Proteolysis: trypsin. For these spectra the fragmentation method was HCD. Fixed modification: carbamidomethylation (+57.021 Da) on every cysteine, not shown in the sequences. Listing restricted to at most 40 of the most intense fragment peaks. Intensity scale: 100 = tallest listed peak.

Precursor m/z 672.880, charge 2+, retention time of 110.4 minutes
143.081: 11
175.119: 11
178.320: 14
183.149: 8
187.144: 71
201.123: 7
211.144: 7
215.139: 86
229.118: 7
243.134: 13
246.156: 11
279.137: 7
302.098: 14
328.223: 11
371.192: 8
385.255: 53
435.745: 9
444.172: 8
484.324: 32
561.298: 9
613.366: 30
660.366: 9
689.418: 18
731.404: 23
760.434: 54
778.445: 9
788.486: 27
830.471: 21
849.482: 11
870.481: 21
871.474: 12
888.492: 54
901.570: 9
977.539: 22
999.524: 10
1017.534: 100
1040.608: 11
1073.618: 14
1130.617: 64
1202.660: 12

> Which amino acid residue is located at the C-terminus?
Arginine (R)

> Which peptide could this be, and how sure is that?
{"TLIEQFEVPIR": "99%"}

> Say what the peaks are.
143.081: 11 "?"
175.119: 11 "y1"
178.320: 14 "?"
183.149: 8 "PI-CO internal"
187.144: 71 "a2"
201.123: 7 "EV-CO internal"
211.144: 7 "PI internal"
215.139: 86 "b2"
229.118: 7 "EV internal"
243.134: 13 "IE internal"
246.156: 11 "?"
279.137: 7 "?"
302.098: 14 "?"
328.223: 11 "b3"
371.192: 8 "IEQ internal"
385.255: 53 "y3"
435.745: 9 "y7-H2O²⁺"
444.172: 8 "?"
484.324: 32 "y4"
561.298: 9 "?"
613.366: 30 "y5"
660.366: 9 "?"
689.418: 18 "?"
731.404: 23 "?"
760.434: 54 "y6"
778.445: 9 "?"
788.486: 27 "?"
830.471: 21 "?"
849.482: 11 "?"
870.481: 21 "y7-H2O"
871.474: 12 "y7-NH3"
888.492: 54 "y7"
901.570: 9 "?"
977.539: 22 "?"
999.524: 10 "y8-H2O"
1017.534: 100 "y8"
1040.608: 11 "?"
1073.618: 14 "?"
1130.617: 64 "y9"
1202.660: 12 "?"

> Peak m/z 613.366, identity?
The annotation at m/z 613.366 is y5, which stands for the last 5 residues (EVPIR), charge 1+.